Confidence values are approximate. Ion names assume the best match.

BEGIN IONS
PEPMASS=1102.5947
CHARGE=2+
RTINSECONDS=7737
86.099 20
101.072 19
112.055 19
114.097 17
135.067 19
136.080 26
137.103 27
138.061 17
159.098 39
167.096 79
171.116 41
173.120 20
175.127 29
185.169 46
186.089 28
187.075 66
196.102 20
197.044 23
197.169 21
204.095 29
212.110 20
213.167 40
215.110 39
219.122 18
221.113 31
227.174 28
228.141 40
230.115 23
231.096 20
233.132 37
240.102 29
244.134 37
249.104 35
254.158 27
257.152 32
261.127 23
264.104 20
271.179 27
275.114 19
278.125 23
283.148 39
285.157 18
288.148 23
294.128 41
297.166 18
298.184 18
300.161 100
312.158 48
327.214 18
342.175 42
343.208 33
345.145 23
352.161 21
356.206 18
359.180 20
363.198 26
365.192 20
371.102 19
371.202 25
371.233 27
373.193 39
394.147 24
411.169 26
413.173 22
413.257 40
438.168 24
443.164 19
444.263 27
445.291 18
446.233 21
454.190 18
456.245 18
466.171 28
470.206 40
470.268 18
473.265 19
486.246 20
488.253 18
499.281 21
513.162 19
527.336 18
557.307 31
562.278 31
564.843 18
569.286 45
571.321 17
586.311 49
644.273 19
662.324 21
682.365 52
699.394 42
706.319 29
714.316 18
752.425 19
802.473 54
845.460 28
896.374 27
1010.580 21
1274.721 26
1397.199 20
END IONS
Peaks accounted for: [(86.099, "imm. L/I"), (101.072, "imm. Q"), (187.075, "b2"), (300.161, "b3"), (363.198, "y3"), (444.263, "y4-18"), (470.268, "b5"), (557.307, "b6"), (802.473, "y7")]
Top hit: EGLVASSTWPFQVNLLVSEK [90%]
Modified residues: none | Chemical formula: C101H158N24O31 | Error: +10.1 ppm | Bond coverage: 6 of 19 | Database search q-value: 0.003

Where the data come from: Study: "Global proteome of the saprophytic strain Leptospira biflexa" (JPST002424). The enzyme used for digestion was trypsin. The instrument was Q Exactive.